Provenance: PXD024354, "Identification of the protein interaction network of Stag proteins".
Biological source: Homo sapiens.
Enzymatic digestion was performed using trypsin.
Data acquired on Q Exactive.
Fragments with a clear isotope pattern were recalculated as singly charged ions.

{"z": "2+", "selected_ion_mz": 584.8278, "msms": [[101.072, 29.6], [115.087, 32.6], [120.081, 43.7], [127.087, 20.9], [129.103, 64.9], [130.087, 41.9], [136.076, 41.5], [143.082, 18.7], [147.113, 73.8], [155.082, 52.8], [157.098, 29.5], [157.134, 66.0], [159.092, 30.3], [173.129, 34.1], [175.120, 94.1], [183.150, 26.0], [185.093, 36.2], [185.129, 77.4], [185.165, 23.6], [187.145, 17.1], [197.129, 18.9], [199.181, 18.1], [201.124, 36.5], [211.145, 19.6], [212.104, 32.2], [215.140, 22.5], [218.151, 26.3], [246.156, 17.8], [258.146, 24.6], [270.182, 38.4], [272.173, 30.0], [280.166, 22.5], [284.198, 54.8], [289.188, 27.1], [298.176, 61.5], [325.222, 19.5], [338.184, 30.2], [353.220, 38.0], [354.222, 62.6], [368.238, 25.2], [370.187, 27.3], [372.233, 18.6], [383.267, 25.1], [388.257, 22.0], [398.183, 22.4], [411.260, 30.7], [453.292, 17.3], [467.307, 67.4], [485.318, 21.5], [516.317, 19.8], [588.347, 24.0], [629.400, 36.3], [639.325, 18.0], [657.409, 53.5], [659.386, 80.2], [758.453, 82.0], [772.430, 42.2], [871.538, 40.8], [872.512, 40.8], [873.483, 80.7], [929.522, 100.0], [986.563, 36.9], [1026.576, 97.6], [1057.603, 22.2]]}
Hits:
1. AAPGGWLQVAAK [secure]
Molecular formula: C54H85N15O14; Precursor mass error: +0.9 ppm; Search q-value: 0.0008; Source protein: pre-rRNA 2'-O-ribose RNA methyltransferase FTSJ3 (FTSJ3, Q8IY81); Neutral mass: 1167.641 Da
Peaks accounted for: 101.072 is imm. Q; 115.087 is a2; 129.103 is y1-H2O; 130.087 is y1-NH3; 143.082 is b2; 147.113 is y1; 159.092 is imm. W; 201.124 is y2-NH3; 212.104 is int PGG; 218.151 is y2; 289.188 is y3; 388.257 is y4; 398.183 is int PGGW; 516.317 is y5; 629.400 is y6; 639.325 is int PGGWLQ; 929.522 is y9; 1026.576 is y10